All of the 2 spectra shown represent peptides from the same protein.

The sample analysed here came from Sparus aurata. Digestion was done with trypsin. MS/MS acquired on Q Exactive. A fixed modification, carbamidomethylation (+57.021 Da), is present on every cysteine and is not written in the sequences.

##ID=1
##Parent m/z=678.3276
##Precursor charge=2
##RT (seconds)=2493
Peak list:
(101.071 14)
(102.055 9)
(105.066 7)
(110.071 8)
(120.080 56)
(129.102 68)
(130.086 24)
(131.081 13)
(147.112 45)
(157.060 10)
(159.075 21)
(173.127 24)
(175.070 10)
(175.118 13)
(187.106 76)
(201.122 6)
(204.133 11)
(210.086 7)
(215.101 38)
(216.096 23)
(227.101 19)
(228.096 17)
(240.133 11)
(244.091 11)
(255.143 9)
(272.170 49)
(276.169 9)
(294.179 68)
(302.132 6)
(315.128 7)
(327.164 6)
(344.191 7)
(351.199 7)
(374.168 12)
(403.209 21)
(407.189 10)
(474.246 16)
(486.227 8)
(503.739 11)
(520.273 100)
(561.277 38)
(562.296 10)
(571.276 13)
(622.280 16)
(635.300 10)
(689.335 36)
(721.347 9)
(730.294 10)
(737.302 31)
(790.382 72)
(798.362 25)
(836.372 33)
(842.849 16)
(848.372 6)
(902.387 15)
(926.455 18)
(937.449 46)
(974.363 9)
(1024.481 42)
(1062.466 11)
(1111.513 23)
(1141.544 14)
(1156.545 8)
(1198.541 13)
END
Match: DVSQKYDPEFK
P(correct): 99%
Labelled peaks: y4 at 520.273 | a2 at 187.106 | y1-H2O at 129.102 | y2 at 294.179 | imm(F) at 120.080 | y1 at 147.112 | b2 at 215.101 | b7 at 836.372 | y6 at 798.362 | y1-NH3 at 130.086 | y7 at 926.455 | imm(Q) at 101.071 | y9 at 1141.544 | y9++ at 571.276 | int PEF at 374.168 | b9 at 1062.466 | int KYD at 407.189 | y5 at 635.300 | imm(E) at 102.055 | y2-H2O at 276.169 | b6 at 721.347 | int SQK at 344.191 | b3 at 302.132

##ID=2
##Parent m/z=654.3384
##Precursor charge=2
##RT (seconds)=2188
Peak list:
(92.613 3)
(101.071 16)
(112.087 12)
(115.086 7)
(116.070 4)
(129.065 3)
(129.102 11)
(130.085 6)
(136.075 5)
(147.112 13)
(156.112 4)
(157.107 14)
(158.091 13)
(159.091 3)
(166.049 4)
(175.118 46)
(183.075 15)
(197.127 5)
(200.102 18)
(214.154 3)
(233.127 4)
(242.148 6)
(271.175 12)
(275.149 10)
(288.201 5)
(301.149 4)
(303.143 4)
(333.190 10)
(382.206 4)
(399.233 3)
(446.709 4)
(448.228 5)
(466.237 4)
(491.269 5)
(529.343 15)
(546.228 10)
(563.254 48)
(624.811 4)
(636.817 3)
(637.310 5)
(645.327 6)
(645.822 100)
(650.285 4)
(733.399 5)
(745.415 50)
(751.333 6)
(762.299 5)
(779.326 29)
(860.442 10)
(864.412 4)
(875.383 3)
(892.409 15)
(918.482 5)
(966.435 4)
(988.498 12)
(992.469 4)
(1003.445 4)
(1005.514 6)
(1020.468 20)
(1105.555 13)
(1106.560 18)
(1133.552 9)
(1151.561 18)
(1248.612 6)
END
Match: RYQDSELQLR
P(correct): 99%
Labelled peaks: precursor-NH3++ at 645.822 | y6 at 745.415 | b4 at 563.254 | y1 at 175.118 | b6 at 779.326 | b8 at 1020.468 | y9 at 1151.561 | imm(Q) at 101.071 | b7 at 892.409 | y4 at 529.343 | y1-H2O at 157.107 | y1-NH3 at 158.091 | a9 at 1105.555 | y2-NH3 at 271.175 | imm(R-NH3) at 112.087 | y8 at 988.498 | b4-NH3 at 546.228 | y7 at 860.442 | b9 at 1133.552 | precursor-H2O++ at 645.327 | a6 at 751.333 | int LQ at 242.148 | imm(Y) at 136.075 | b3 at 448.228 | y2 at 288.201 | b6-NH3 at 762.299 | b8-NH3 at 1003.445 | b2-NH3 at 303.143 | b5 at 650.285 | a7 at 864.412 | b7++ at 446.709 | a8 at 992.469 | y3-NH3 at 399.233 | b7-NH3 at 875.383 | int LQ-CO at 214.154

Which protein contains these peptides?
Periplakin (PPL, A0A671V0I1).